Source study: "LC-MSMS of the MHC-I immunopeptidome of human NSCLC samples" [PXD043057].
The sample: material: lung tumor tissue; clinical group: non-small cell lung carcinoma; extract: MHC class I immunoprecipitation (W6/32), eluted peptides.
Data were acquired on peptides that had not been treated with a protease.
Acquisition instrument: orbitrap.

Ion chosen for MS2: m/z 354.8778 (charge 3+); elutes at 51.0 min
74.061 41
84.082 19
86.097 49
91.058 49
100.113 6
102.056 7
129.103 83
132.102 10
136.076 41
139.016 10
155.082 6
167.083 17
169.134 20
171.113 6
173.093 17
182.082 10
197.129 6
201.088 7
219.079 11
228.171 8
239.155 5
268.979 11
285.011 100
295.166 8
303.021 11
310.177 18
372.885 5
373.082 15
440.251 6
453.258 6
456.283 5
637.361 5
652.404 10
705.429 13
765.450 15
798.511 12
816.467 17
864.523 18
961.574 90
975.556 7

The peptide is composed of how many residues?
Length: 9 residues.

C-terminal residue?
Tyrosine, i.e. Y.

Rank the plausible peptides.
TPVKDLVKY, probability 0.99

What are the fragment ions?
y8 (961.574), imm L/I (86.097), a1 (74.061), imm Y (136.076), imm K-NH3 (84.082), y7 (864.523), y2 (310.177), y6 (765.450), y1 (182.082), internal-PVKDLV (652.404), internal-PVKD (440.251), a2 (171.113), internal-VKDL (456.283), y5 (637.361)

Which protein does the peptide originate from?
Mis18-binding protein 1 (MIS18BP1, Q6P0N0), residues 40 to 48.